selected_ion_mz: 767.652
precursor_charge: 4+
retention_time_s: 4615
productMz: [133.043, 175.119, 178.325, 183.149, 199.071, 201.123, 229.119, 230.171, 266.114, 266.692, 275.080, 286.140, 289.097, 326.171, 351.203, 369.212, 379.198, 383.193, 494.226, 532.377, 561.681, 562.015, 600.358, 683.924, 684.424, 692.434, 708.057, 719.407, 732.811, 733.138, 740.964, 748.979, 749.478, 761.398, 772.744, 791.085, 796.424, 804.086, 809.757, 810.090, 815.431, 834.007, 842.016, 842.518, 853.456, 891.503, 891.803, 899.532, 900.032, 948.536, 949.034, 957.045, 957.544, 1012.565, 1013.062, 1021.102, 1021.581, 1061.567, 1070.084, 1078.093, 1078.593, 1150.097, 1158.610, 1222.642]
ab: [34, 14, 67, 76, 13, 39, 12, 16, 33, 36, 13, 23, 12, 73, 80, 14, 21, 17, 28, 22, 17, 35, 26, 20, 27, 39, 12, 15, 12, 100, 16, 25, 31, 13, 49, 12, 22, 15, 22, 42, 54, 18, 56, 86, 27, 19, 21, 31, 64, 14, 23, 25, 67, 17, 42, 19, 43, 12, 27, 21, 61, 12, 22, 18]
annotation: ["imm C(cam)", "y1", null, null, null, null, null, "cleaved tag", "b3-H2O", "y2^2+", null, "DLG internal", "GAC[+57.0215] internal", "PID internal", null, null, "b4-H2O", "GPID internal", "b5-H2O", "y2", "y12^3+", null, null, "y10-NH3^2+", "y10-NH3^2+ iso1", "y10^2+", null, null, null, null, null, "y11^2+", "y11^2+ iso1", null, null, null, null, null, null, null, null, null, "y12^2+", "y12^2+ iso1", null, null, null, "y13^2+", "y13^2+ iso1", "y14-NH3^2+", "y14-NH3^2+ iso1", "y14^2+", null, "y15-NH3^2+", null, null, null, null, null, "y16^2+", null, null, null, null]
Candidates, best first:
  EGPIDLGAC[+57.0215]NQDDWISAVRPVIEK[+229.1629]R (prob. 90%)
Modified residues: carbamidomethylation on C9 and a TMT 6/10/11-plex tag on K24
Theoretical neutral mass: 3066.5760 Da
Intensity explained: 41%
Protein: Ubiquitin carboxyl-terminal hydrolase isozyme L5 (UCHL5, Q9Y5K5)
Residues: 183-207
Measured neutral mass: 3066.579 Da
Order taken from the database: E1-C9, N10-Q11, S16-E23

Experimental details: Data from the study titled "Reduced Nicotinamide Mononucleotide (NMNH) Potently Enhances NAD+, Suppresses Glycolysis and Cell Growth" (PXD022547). Derived from Homo sapiens. Recorded for this sample: material: cultured cells. Enzyme used for proteolysis: trypsin. Peptides were fragmented with HCD and the spectra were recorded on Orbitrap Fusion Lumos.